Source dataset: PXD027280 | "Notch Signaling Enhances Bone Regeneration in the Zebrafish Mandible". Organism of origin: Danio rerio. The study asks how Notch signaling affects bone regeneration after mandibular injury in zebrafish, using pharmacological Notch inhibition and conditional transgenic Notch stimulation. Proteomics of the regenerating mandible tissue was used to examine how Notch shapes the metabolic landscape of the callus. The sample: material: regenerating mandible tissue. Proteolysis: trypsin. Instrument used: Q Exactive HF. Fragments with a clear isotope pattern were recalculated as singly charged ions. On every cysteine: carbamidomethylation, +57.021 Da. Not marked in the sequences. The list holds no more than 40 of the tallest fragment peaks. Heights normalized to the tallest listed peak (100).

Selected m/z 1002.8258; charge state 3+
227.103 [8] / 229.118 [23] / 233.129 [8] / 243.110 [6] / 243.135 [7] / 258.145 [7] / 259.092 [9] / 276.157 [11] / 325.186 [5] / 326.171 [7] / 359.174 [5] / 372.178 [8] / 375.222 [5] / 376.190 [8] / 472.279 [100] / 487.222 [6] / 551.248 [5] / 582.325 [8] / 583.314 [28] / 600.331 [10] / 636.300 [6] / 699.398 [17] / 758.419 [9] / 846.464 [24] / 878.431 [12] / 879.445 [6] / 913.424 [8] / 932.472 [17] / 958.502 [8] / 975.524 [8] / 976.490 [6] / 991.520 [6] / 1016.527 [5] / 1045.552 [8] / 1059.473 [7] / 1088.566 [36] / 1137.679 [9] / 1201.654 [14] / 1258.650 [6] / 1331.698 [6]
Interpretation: EVFPYPEISNEELEELNQFVQPVEK
Reliability: 90%
Mods: none | Formula: C137H204N30O46 | Calculated monoisotopic mass: 3005.4546 Da | Precursor error: +0.3 ppm | Share of listed intensity explained: 71% | Cleavages seen: 11 of 24 | Species: Danio rerio | Observed mass: 3005.456 Da
Peak annotations: 227.103 -> int PE; 229.118 -> b2; 243.110 -> int NQ; 243.135 -> int EI; 258.145 -> y2-H2O; 259.092 -> int EE; 276.157 -> y2; 325.186 -> int VQP; 326.171 -> int PVE; 372.178 -> int EEL; 375.222 -> y3; 376.190 -> b3; 472.279 -> y4; 582.325 -> y5-H2O; 583.314 -> y5-NH3; 600.331 -> y5; 636.300 -> b5; 699.398 -> y6; 846.464 -> y7; 1088.566 -> y9; 1201.654 -> y10